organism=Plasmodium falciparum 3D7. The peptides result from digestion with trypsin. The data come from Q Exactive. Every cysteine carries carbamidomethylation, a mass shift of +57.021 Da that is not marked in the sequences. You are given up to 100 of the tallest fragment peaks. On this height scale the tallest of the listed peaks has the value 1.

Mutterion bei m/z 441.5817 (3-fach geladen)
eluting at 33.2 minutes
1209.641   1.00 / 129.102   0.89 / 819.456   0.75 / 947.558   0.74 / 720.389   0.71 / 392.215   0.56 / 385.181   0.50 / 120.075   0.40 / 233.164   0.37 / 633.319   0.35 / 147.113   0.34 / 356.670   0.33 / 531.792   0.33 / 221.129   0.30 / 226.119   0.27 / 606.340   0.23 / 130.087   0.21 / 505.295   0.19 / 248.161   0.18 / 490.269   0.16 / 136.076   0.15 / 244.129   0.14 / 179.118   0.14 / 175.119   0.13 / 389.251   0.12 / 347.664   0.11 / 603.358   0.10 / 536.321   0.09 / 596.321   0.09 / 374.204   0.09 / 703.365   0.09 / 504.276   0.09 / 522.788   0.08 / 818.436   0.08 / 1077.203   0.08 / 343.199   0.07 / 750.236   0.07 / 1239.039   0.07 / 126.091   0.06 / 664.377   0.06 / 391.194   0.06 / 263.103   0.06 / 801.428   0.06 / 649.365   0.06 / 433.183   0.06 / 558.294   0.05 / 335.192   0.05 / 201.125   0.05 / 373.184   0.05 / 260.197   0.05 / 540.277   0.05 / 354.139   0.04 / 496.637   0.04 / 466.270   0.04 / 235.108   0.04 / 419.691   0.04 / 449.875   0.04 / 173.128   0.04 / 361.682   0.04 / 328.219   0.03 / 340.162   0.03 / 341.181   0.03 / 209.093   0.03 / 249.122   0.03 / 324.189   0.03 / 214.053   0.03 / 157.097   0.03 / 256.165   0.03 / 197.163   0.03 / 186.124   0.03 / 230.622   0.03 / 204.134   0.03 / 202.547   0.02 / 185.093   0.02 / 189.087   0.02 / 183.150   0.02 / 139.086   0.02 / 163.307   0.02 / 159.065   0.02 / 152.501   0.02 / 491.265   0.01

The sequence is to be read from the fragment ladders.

The neutral mass is 1321.723 Da for the 3+ precursor at m/z 441.5817.

y ladder as read from the C-terminus, with water plus a proton (19.018) as the base:
y1 147.113: +128.095 = K
y2 248.161: +101.048 = T
y3 335.192: +87.031 = S
y4 392.215: +57.023 = G
y5 505.295: +113.080 = L/I
y6 606.340: +101.045 = T
y7 720.389: +114.049 = N
y8 819.456: +99.067 = V
y9 947.558: +128.102 = K
y11 1209.641: +262.083 = maybe D + F, or M + M; order not shown
Between the last y ion and the whole peptide (MH+): 113.09 = L/I

In the b series, reading runs from the N-terminus and begins at a proton (1.007):
b ion 504.276: +503.269 = a gap, not read here
b ion 603.358: +99.082 = V
b ion 818.436: +215.078 = maybe N + T, or Q + S; order not shown

Reading, N- to C-terminus: L[gap 262.083]KVNTLGSTK (unresolved stretches are given as masses). L = Leu or Ile.

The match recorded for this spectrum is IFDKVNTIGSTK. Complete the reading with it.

- FD: calculated 262.095, observed 262.083
Its calculated mass is 1321.724 Da, and the precursor gives 1321.723.

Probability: 99%
Assigned peaks:
129.102,y1-H2O
130.087,y1-NH3
147.113,y1
189.087,int. ST
233.164,a2
235.108,int. FD-CO
244.129,b4-NH3^2
248.161,y2
263.103,int. FD
335.192,y3
343.199,int. DKV
374.204,y4-H2O
391.194,int. FDK
392.215,y4
466.270,b8^2
504.276,b4
505.295,y5
522.788,y10-H2O^2
531.792,y10^2
596.321,y11-H2O^2
603.358,b5
606.340,y6
703.365,y7-NH3
720.389,y7
801.428,b7-NH3
818.436,b7
819.456,y8
947.558,y9
1209.641,y11